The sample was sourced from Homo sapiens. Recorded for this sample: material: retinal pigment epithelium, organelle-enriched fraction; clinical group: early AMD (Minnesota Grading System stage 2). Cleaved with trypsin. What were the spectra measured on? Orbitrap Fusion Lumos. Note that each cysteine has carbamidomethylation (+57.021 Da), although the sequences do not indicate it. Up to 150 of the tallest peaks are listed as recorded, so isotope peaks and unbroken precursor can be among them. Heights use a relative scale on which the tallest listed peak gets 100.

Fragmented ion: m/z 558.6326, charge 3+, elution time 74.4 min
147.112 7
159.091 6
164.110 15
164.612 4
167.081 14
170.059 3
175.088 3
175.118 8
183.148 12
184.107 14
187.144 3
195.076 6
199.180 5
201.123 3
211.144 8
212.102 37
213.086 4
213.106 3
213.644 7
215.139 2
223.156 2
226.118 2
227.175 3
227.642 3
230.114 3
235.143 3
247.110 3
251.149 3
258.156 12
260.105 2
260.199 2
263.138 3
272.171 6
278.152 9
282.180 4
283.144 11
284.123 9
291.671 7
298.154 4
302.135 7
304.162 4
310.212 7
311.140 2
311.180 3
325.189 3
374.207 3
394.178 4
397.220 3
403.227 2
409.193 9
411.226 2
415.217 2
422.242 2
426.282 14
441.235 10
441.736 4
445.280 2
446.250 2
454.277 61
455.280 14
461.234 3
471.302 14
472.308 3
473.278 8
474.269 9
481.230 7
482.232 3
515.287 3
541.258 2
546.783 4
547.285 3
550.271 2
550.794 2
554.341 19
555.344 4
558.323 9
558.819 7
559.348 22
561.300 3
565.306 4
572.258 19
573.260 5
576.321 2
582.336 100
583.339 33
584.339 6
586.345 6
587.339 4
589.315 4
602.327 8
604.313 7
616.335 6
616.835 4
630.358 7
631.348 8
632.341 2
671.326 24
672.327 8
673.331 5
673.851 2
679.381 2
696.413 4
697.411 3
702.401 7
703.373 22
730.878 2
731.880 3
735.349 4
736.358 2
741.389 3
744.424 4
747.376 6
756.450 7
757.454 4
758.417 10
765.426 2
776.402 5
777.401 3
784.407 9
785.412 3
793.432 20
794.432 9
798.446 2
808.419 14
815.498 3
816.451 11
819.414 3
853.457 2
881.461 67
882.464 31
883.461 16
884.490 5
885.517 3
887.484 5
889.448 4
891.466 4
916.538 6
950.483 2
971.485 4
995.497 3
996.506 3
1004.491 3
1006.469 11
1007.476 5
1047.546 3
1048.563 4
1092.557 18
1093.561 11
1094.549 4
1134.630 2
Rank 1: RTPVQPNPIVYMMK - very high, 99%
Mods: none; Chemical formula: C75H124N20O19S2; Calculated mass: 1672.8793 Da; Error: -2.0 ppm; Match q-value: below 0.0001; Source protein: NADH dehydrogenase [ubiquinone] 1 beta subcomplex subunit 10 (NDUFB10, O96000); Protein's organism: Homo sapiens; Measured neutral mass: 1672.876 Da
Matched peaks: y_1 at 147.112 | internal PI-CO at 183.148 | internal PN-CO at 184.107 | internal PI at 211.144 | internal PN at 212.102 | internal PN iso1 at 213.106 | internal QP at 226.118 | b_4++ at 227.642 | internal VY-CO at 235.143 | b_2 at 258.156 | internal VY at 263.138 | y_2 at 278.152 | b_5++ at 291.671 | internal PIV at 310.212 | internal PVQ at 325.189 | internal VYM at 394.178 | b_7++ at 397.220 | y_3 at 409.193 | internal PVQP at 422.242 | a_4 at 426.282 | y_7++ at 441.235 | y_7++ iso1 at 441.736 | b_4 at 454.277 | b_4 iso1 at 455.280 | internal PIVY at 473.278 | y_9++ at 546.783 | y_9++ iso1 at 547.285 | a_5 at 554.341 | a_5 iso1 at 555.344 | b_5-NH3 at 565.306 | y_4 at 572.258 | y_4 iso1 at 573.260 | b_5 at 582.336 | b_5 iso1 at 583.339 | b_5 iso2 at 584.339 | internal PIVYM at 604.313 | y_5 at 671.326 | y_5 iso1 at 672.327 | y_5 iso2 at 673.331 | b_7-NH3 at 776.402 | b_7-NH3 iso1 at 777.401 | y_6 at 784.407 | y_6 iso1 at 785.412 | b_7 at 793.432 | b_7 iso1 at 794.432 | y_7 at 881.461 | y_7 iso1 at 882.464 | y_7 iso2 at 883.461 | y_8 at 995.497 | y_8 iso1 at 996.506 | y_9 at 1092.557 | y_9 iso1 at 1093.561